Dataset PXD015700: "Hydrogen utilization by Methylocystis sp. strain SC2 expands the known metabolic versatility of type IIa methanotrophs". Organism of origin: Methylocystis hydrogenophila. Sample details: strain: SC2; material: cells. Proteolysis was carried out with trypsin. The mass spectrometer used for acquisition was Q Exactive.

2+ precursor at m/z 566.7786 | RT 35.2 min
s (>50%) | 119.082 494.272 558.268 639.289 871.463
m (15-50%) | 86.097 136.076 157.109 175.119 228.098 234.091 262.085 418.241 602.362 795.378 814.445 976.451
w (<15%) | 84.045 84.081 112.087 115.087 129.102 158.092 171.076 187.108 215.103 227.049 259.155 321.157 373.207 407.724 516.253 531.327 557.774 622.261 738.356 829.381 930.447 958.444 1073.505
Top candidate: RFYGDVGYR
Estimated confidence: 99%
Other candidates: none close
Chemical formula: C52H73N15O14 | Calculated mass: 1131.5461 Da | Bond coverage: 6 of 8 | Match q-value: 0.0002 | Order not fixed by the main ion series: Y3-D5
Ion assignments:
ion	m/z
y4	494.27
b5	639.29
precursor-NH3++	558.27
y1	175.12
immonium Y	136.08
b7	795.38
y8	976.45
y1-H2O	157.11
b5-NH3	622.26
y1-NH3	158.09
a8	930.45
b8	958.44
immonium R-NH3	112.09
y7	829.38
precursor-H2O++	557.77
b6	738.36
int DV	215.10
int DV-CO	187.11
y2-NH3	321.16